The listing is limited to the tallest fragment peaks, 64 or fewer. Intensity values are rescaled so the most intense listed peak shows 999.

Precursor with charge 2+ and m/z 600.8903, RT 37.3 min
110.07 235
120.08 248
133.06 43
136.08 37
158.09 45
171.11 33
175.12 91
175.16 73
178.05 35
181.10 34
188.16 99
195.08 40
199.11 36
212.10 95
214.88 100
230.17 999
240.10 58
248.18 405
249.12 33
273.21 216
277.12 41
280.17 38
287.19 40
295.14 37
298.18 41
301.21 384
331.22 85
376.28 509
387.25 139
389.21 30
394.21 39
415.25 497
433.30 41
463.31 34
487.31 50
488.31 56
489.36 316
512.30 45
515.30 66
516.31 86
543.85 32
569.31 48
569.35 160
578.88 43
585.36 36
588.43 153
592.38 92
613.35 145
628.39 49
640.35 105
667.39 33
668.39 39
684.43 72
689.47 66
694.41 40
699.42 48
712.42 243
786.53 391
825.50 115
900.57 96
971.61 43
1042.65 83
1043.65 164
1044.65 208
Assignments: y1 +K[TMT6plex] (376.28) | y2 +I (489.36) | y3 +V (588.43) | y4 +T (689.47) | y5 +P (786.53) | y6 +N (900.57) | b1 +[TMT6plex]-A (301.21) | b2 +N (415.25) | b3 +P (512.30) | b4 +T (613.35) | b5 +V (712.42) | b6 +I (825.50) | b5-H2O (694.41) | a1 (273.21) | a2 (387.25) | a4 (585.36) | a5 (684.43) | precursor-NH3^2+ (592.38) | int(PT-CO) (171.11) | int(PT-H2O) (181.10) | int(PT) (199.11) | int(NP) (212.10) | int(PTV-H2O) (280.17) | int(PTV) (298.18) | cleaved tag (230.17)
Suggested sequence: [TMT6plex]-ANPTVIK[TMT6plex]
How sure: 99%
Mods: a TMT 6/10/11-plex tag on the N-terminus and a TMT 6/10/11-plex tag on K7
Backbone bonds with an ion: 6 of 6
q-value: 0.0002
Observed mass: 1199.766 Da
Residues whose order the peaks leave open: none

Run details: Proteolysis was carried out with trypsin.